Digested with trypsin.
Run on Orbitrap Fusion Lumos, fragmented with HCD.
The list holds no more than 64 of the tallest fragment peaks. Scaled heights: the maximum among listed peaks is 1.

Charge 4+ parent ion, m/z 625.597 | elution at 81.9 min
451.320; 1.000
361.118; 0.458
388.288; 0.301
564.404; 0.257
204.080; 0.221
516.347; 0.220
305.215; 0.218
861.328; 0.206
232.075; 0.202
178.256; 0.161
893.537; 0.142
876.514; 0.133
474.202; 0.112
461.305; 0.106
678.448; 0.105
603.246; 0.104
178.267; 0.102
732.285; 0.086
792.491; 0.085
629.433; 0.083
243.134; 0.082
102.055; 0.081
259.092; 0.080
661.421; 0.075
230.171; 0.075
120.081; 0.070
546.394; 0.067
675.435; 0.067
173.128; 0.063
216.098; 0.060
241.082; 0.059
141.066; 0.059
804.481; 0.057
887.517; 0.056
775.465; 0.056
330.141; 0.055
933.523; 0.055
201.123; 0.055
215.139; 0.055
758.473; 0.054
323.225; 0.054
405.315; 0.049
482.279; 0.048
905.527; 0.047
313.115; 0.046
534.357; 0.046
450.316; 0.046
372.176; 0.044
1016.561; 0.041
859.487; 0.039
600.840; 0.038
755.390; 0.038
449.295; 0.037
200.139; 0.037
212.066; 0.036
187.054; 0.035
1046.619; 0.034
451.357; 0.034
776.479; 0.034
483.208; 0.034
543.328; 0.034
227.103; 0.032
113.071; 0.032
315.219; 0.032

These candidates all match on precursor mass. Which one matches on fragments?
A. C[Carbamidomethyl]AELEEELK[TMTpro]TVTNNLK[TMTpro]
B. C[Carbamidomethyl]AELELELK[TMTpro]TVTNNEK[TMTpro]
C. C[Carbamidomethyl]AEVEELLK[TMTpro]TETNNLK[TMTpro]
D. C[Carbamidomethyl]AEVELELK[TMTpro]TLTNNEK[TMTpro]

C[Carbamidomethyl]AELEEELK[TMTpro]TVTNNLK[TMTpro], choice A. Matches (b and y ions) = 11 for A, 5 for B, 7 for C and 3 for D.

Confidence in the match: 99%
What each peak is:
| m/z | ion |
|---|---|
| 451.320 | y1 |
| 564.404 | y2 |
| 678.448 | y3 |
| 792.491 | y4 |
| 893.537 | y5 |
| 232.075 | b2 |
| 361.118 | b3 |
| 474.202 | b4 |
| 603.246 | b5 |
| 732.285 | b6 |
| 861.328 | b7 |
| 546.394 | y2-H2O |
| 661.421 | y3-NH3 |
| 775.465 | y4-NH3 |
| 876.514 | y5-NH3 |
| 204.080 | a2 |
| 173.128 | internal TV-CO |
| 201.123 | internal TV |
| 215.139 | internal EL-CO |
| 216.098 | internal TN |
| 241.082 | internal EE-H2O |
| 243.134 | internal EL |
| 259.092 | internal EE |
| 330.141 | internal TNN |
| 372.176 | internal ELE |
| 516.347 | internal K[TMTpro]T-H2O |
| 534.357 | internal K[TMTpro]T |
| 675.435 | internal ELK[TMTpro] |
| 776.479 | internal ELK[TMTpro]T |
| 804.481 | internal EELK[TMTpro] |
| 102.055 | imm. E |
| 305.215 | whole tag |